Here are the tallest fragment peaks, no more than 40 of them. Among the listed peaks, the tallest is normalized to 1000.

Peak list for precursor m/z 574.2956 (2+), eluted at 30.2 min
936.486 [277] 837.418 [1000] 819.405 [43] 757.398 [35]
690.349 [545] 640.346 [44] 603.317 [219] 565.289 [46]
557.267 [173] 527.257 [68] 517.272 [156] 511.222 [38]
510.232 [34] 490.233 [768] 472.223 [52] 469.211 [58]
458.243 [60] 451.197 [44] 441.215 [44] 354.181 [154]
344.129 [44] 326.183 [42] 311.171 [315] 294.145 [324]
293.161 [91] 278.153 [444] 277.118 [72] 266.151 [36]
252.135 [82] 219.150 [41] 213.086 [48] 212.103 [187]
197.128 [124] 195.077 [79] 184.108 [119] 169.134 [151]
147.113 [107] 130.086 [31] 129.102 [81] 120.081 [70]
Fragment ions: {"imm. F": 120.081, "y1-H2O": 129.102, "y1-NH3": 130.086, "y1": 147.113, "internal PV-CO": 169.134, "a2": 184.108, "b2-NH3": 195.077, "internal PV": 197.128, "b2": 212.103, "internal PD": 213.086, "y2": 278.153, "b3-H2O": 293.161, "b3-NH3": 294.145, "b3": 311.171, "internal PDM": 344.129, "b4-NH3": 441.215, "b4": 458.243, "y4-H2O": 472.223, "y4": 490.233, "y9++": 517.272, "b5-H2O": 527.257, "parent-H2O++": 565.289, "y5": 603.317, "b6-H2O": 640.346, "y6": 690.349, "y7-H2O": 819.405, "y7": 837.418, "y8": 936.486}
Candidate peptides:
#1 NPVFSLPDMK 99%
Mods: none; Chemical formula: C52H82N12O15S; Error: +2.0 ppm; Share of listed intensity explained: 87%; Bond coverage: 8 of 9; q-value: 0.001; Protein match: sulfate adenylyltransferase (SAMN02745219_03055, A0A1M6L4S9); Position in protein: 410-419; Residues the ladder does not order: P7-D8

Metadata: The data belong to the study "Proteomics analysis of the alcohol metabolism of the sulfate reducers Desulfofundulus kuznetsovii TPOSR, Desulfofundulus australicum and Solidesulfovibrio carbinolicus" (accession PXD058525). Sample conditions: organism: Desulfofundulus kuznetsovii; strain: TPOSR; material: cells; genotype: wild type; treatment: electron donor: butanol; dose: 5 mM; medium: sulfate basal medium with cobalt and vitamin B12; time: mid-exponential phase; setting: 55 °C. Cleavage enzyme: trypsin. Precursors were fragmented using HCD; instrument: Orbitrap Exploris 480.